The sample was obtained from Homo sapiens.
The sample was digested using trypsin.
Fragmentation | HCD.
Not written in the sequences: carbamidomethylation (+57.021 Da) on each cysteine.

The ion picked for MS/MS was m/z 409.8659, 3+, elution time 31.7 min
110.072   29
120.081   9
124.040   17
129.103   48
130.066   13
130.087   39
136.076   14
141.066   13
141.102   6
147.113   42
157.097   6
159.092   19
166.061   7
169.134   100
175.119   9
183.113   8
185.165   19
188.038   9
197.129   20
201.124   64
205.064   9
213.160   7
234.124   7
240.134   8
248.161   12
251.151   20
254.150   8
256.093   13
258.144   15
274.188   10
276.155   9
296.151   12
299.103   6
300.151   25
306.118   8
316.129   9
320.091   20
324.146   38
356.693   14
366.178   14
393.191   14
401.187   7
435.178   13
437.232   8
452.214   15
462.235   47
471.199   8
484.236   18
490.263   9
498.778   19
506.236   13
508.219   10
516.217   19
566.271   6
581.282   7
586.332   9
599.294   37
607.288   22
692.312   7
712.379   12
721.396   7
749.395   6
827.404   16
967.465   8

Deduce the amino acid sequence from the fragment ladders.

Neutral mass 1226.576 Da (precursor m/z 409.8659, 3+).

Take water plus a proton (19.018) as the start and read the y series from the C-terminus:
y1 147.113: +128.095 = K
y2 276.155: +129.042 = E
y3 462.235: +186.080 = W
y4 599.294: +137.059 = H
y5 712.379: +113.085 = L/I
y6 827.404: +115.025 = D
Subtracting the last y ion from MH+: 400.18 = residues not identified by this step

b fragments, read from the N-terminus, starting with one proton (1.007):
b2 197.129: +196.122 = a gap that may be P + V (this step gives no order)
b3 254.150: +57.021 = G
b4 401.187: +147.037 = M(+15.99)
b5 516.217: +115.030 = D

These singly charged ions give only part of the sequence: [196.122 Da]GM[+15.9949]DLHWEK. Read L as L or I.

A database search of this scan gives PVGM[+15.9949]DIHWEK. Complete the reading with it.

PV weighs 196.121, for the gap of 196.122.
The peptide's calculated mass is 1226.575 Da.

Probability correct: 99%
Ions assigned: H immonium = 110.072, y_1-H2O = 129.103, y_1-NH3 = 130.087, y_1 = 147.113, internal VG = 157.097, W immonium = 159.092, a_2 = 169.134, b_2 = 197.129, internal GM[+15.9949] = 205.064, internal IH = 251.151, b_3 = 254.150, y_2-H2O = 258.144, y_2 = 276.155, internal HW-CO = 296.151, y_4++ = 300.151, internal WE = 316.129, internal GM[+15.9949]D = 320.091, internal HW = 324.146, y_5++ = 356.693, internal DIH = 366.178, b_4 = 401.187, internal IHW = 437.232, b_5-CH4SO = 452.214, y_3 = 462.235, b_5 = 516.217, internal IHWE = 566.271, y_4-H2O = 581.282, y_4 = 599.294, y_5 = 712.379, y_6 = 827.404, y_8-CH4SO = 967.465